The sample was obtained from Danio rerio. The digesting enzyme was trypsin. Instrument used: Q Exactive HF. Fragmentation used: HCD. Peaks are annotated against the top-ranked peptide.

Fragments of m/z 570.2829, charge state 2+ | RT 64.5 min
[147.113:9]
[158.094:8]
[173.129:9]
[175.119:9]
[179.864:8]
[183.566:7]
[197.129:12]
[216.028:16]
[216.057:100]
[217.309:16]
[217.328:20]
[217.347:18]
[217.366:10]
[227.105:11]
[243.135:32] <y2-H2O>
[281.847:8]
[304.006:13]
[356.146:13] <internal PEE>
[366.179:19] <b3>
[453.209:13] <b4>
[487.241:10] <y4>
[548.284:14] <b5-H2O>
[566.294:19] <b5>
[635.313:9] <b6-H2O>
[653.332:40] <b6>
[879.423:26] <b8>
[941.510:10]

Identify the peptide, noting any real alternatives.
* DIHSLSPEEL (confidence 99%)

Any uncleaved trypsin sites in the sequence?
No missed cleavages.

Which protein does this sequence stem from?
L-dopachrome tautomerase (dct, A1L1Y0), residues 125 to 134.

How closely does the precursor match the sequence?
Since the calculated m/z is 570.2826, the error works out to +0.6 ppm.